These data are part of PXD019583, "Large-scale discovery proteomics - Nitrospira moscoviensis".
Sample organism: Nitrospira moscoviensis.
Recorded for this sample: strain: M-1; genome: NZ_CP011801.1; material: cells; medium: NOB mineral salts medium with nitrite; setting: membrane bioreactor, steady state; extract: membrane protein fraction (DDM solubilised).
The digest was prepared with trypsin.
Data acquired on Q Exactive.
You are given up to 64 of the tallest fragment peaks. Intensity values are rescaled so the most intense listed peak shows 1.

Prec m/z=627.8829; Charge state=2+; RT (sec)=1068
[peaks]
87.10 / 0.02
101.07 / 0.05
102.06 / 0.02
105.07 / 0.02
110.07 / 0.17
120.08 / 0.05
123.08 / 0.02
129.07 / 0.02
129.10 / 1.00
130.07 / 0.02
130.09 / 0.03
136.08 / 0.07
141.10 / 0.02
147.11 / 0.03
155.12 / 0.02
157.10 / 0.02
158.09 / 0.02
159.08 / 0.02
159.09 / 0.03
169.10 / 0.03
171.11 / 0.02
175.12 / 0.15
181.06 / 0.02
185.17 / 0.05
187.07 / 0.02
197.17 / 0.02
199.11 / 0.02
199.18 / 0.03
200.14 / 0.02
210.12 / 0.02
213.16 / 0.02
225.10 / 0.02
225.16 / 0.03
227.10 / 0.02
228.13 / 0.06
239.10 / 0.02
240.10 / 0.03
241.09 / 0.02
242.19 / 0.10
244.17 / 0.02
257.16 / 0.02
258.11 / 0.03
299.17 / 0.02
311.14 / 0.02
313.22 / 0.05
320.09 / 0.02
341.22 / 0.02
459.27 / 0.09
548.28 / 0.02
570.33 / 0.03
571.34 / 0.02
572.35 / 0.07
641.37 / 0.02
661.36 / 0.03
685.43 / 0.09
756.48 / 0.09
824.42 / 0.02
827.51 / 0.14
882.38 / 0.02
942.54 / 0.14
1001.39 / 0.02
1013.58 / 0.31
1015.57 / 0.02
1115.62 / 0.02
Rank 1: LKADAALIGQVR (confidence 0.99)
Mods: none
Calculated mass: 1253.7456 Da
Cleavages seen: 9 of 11
Species: Nitrospira moscoviensis
Measured neutral mass: 1253.751 Da
Fragment annotation: imm(Q) at 101.07, y1-NH3 at 158.09, y1 at 175.12, b2-NH3 at 225.16, b2 at 242.19, y2-NH3 at 257.16, internal ADA at 258.11, internal IGQ at 299.17, b3 at 313.22, y4 at 459.27, b6 at 570.33, y11(2+) at 571.34, y5 at 572.35, y6 at 685.43, y7 at 756.48, y8 at 827.51, y9 at 942.54, y10 at 1013.58